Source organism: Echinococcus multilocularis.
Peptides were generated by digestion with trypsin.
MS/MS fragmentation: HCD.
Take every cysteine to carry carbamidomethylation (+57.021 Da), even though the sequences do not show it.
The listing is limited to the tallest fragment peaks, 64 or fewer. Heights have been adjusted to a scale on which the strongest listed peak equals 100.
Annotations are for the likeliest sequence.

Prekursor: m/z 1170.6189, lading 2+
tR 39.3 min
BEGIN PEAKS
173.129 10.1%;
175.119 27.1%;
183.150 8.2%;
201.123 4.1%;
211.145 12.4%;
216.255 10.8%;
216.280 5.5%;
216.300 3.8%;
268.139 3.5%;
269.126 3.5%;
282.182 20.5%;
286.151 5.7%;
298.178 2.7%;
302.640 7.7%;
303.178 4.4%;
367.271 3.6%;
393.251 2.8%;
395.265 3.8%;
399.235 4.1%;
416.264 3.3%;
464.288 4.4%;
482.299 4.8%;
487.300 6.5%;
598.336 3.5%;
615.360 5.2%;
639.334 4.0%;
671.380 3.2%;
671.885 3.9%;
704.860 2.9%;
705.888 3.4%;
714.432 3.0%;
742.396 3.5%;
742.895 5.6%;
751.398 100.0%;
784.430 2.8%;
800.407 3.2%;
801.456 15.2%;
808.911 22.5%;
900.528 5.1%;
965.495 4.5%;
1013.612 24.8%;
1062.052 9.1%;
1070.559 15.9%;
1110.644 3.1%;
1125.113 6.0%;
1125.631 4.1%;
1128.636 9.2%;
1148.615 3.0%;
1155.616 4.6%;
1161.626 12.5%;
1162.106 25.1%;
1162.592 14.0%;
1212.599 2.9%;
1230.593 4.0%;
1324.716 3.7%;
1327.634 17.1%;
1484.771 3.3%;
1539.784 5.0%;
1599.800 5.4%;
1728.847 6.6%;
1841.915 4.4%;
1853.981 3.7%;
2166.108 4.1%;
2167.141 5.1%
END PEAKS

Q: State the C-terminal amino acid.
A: Residue: arginine (R).

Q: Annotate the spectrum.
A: 175.119 is y1 +R, 303.178 is y2 +Q, 416.264 is y3 +L, 487.300 is y4 +A, 615.360 is y5 +Q, 714.432 is y6 +V, 801.456 is y7 +S, 900.528 is y8 +V, 1013.612 is y9 +L, 1128.636 is y10 +D, 671.380 is y12(2+) +GR, 751.398 is y13(2+) +C, 808.911 is y14(2+) +D, 965.495 is y17(2+) +AIE, 1070.559 is y19(2+) +PL, 201.123 is b2 +SI, 298.178 is b3 +P, 482.299 is b5 +LA, 1212.599 is b11, 1327.634 is b12 +D, 1539.784 is b14 +LV, 2166.108 is b20, 286.151 is y2-NH3, 399.235 is y3-NH3, 598.336 is y5-NH3, 784.430 is y7-NH3, 1110.644 is y10-H2O, 1324.716 is y12-NH3, 1484.771 is y13-NH3, 742.396 is y13-H2O(2+), 742.895 is y13-NH3(2+), 1599.800 is y14-NH3, 800.407 is y14-NH3(2+), 1728.847 is y15-NH3, 1841.915 is y16-NH3, 1062.052 is y19-NH3(2+), 393.251 is b4-H2O, 464.288 is b5-H2O, 173.129 is a2, 1161.626 is p-H2O(2+), 1162.106 is p-NH3(2+), 183.150 is int. IP-CO, 211.145 is int. IP, 282.182 is int. PLA, 395.265 is int. IPLA, 639.334 is int. PLAIED, 671.885 is y12(2+) M+1

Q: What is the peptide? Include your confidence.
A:
1) SIPLAIEDCGRDLVSVQALQR, secure, 99%

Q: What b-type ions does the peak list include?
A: b2, b3, b5, b11, b12, b14 and b20.

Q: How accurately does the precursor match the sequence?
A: Error in ppm: -1.5 (calculated m/z 1170.6206).

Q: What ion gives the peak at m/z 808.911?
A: The signal at m/z 808.911 is annotated y14(2+): the last 14 residues (DCGRDLVSVQALQR), charge 2+.